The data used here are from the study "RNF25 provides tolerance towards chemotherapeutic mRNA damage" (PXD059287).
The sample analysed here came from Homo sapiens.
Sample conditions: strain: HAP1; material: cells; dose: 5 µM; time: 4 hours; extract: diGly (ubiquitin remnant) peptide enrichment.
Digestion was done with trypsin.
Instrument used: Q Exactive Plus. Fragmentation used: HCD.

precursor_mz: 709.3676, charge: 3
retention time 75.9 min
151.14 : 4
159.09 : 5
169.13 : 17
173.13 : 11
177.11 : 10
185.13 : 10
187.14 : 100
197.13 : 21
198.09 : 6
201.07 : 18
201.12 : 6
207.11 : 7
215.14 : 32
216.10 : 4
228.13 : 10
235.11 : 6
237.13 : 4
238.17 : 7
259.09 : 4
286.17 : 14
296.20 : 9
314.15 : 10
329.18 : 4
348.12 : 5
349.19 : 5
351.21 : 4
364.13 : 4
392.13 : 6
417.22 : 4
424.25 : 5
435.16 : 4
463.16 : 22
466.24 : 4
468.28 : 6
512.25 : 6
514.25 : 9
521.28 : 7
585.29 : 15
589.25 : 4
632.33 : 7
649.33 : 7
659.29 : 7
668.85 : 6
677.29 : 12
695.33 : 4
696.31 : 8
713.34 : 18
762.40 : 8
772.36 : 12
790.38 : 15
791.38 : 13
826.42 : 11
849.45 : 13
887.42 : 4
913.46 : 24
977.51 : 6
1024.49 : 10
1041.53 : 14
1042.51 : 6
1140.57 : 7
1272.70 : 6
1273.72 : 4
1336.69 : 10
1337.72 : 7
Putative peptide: TLAYC[+125.0477]IPVVQSLQAM[+15.9949]ESK[+4.0251]
P(correct): 0.90
Protein match: ATP-dependent DNA helicase DDX31 (DDX31, Q9H8H2)
Fragment ions: 187.14 -> a2; 215.14 -> b2; 913.46 -> y8; 463.16 -> int. AYC[+125.0477]; 197.13 -> b2-18; 713.34 -> y6; 790.38 -> b6; 585.29 -> y5; 1041.53 -> y9; 286.17 -> b3; 772.36 -> b6-18; 677.29 -> b5; 826.42 -> y7; 173.13 -> int. SL-28; 1336.69 -> y12; 228.13 -> int. VQ; 1024.49 -> y9-17; 185.13 -> int. LA; 296.20 -> int. PVV; 514.25 -> y4; 696.31 -> y6-17; 207.11 -> int. AY-28; 1140.57 -> y10; 659.29 -> b5-18; 238.17 -> y2; 392.13 -> int. YC[+125.0477]; 201.12 -> int. SL; 235.11 -> int. AY; 977.51 -> y9-64; 668.85 -> y12^2+; 198.09 -> int. QS-18; 512.25 -> y9-18^2+; 348.12 -> int. AM[+15.9949]E; 424.25 -> int. PVVQ; 151.14 -> y1; 887.42 -> b7; 364.13 -> int. YC[+125.0477]-28; 329.18 -> int. QSL; 695.33 -> y6-18; 216.10 -> int. QS